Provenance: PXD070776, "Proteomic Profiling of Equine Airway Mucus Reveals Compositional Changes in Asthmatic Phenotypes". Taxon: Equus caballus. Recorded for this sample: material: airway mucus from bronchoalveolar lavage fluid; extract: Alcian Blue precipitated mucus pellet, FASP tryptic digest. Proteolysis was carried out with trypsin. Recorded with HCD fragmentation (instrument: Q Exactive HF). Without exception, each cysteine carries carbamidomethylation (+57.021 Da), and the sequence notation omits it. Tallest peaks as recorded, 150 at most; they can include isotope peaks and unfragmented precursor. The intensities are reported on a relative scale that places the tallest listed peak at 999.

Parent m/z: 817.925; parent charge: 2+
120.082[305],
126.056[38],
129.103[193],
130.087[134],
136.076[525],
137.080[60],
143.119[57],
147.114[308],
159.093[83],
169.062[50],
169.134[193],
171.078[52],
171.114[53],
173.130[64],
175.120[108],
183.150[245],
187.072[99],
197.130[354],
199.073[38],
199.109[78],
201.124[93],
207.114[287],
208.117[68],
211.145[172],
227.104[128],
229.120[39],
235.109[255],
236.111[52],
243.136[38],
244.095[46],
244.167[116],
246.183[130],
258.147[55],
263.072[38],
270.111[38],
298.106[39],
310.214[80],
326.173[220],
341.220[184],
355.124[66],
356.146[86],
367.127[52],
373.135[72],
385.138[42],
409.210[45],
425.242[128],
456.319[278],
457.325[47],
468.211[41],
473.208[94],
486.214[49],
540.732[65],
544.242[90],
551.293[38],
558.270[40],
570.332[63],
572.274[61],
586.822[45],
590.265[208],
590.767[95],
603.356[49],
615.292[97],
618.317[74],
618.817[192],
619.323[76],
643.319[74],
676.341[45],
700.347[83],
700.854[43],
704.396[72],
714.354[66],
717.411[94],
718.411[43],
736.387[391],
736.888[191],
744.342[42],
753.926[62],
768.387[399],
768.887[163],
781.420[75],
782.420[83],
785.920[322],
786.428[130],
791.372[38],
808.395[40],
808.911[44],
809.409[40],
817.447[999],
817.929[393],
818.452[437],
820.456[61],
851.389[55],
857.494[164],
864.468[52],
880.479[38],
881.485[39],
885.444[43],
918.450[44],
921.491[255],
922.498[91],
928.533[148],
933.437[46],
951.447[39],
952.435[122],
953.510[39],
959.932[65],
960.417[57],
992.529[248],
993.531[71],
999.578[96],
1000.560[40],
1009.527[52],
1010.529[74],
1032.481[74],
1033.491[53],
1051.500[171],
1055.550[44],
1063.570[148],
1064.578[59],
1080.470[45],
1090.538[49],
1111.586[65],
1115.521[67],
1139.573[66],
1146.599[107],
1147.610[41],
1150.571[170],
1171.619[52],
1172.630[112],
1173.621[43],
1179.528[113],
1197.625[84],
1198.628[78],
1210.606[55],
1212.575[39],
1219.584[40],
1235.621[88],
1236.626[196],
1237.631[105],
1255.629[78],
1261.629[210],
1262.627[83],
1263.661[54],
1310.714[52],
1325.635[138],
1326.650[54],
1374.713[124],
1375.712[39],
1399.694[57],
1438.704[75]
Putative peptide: VPLDM(ox)AAGFNM(ox)PLVK, firm
Elemental formula: C73H119N17O21S2 | Calculated mass: 1633.8208 Da | Cleavages seen: 13 of 14 | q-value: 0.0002 | Protein match: Lipid-binding serum glycoprotein N-terminal domain-containing protein (LOC106782421, A0A9L0RED1) | Protein positions: 111-125 | Species: Equus caballus | Measured neutral mass: 1633.835 Da | Order not shown by the fragments: P12-L13
Fragment matches: 120.082 immonium F, 129.103 y1-H2O, 130.087 y1-NH3, 147.114 y1, 169.134 a2, 197.130 b2, 246.183 y2, 310.214 b3, 326.173 PLD internal, 425.242 b4, 456.319 y4, 457.325 y4 iso1, 473.208 PLDM(ox) internal, 544.242 PLDM(ox)A internal, 572.274 b5, 603.356 y5, 643.319 b6, 714.354 b7, 717.411 y6, 718.411 y6 iso1, 736.387 y14-CH4SO^2, 736.888 y14-CH4SO^2 iso1, 768.387 y14^2, 768.887 y14^2 iso1, 785.920 p-CH4SO^2, 786.428 p-CH4SO^2 iso1, 808.911 p-H2O^2, 809.409 p-H2O^2 iso1, 857.494 y8-CH4SO, 864.468 y7, 918.450 b9, 921.491 y8, 922.498 y8 iso1, 928.533 y9-CH4SO, 992.529 y9, 993.531 y9 iso1, 1032.481 b10, 1033.491 b10 iso1, 1063.570 y10, 1064.578 y10 iso1, 1115.521 b11-CH4SO, 1146.599 y11-CH4SO, 1147.610 y11-CH4SO iso1, 1179.528 b11, 1210.606 y11, 1212.575 b12-CH4SO, 1261.629 y12-CH4SO, 1262.627 y12-CH4SO iso1, 1325.635 y12, 1326.650 y12 iso1, 1374.713 y13-CH4SO, 1375.712 y13-CH4SO iso1, 1438.704 y13